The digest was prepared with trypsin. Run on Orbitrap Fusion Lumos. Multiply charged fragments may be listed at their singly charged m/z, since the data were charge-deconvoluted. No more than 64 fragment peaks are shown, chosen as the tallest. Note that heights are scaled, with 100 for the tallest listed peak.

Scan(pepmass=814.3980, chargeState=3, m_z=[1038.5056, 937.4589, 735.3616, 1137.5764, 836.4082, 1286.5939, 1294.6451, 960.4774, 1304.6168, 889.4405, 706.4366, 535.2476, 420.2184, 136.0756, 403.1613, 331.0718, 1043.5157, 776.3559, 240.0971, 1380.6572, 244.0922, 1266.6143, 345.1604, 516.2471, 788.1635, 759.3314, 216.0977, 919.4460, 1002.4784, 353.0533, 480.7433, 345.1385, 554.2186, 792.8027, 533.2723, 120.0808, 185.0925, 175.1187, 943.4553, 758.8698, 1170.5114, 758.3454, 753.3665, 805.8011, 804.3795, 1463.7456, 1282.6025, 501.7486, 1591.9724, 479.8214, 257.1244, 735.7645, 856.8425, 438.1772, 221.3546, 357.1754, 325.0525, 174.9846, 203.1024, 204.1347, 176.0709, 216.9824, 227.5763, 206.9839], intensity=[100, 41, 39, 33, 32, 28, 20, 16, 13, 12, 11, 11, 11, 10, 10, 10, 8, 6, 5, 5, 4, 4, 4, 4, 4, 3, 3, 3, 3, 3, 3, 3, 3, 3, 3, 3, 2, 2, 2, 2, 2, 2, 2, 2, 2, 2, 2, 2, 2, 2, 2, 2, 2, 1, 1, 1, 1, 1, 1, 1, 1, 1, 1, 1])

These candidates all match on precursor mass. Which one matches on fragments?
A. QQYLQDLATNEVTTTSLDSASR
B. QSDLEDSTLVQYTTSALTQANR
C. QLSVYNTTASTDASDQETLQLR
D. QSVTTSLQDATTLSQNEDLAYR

Option A, QQYLQDLATNEVTTTSLDSASR. Matching the b and y ions to the spectrum gives 16 for A, 2 for B, 1 for C and 4 for D.

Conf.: 0.99
Ions assigned:
136.0756: imm Y
175.1187: y1
185.0925: TT-H2O internal
203.1024: TT internal
216.0977: TN internal
240.0971: b2-NH3
244.0922: QD internal
257.1244: b2
345.1385: TNE internal
357.1754: LQD internal
403.1613: b3-NH3
420.2184: y4
516.2471: b4-NH3
533.2723: b4
535.2476: y5
735.3616: y7
758.3454: b6-H2O
759.3314: b6-NH3
776.3559: b6
836.4082: y8
889.4405: b7
919.4460: y9-H2O
937.4589: y9
943.4553: b8-NH3
960.4774: b8
1038.5056: y10
1043.5157: b9-H2O
1137.5764: y11
1266.6143: y12
1286.5939: b11-H2O
1304.6168: b11
1380.6572: y13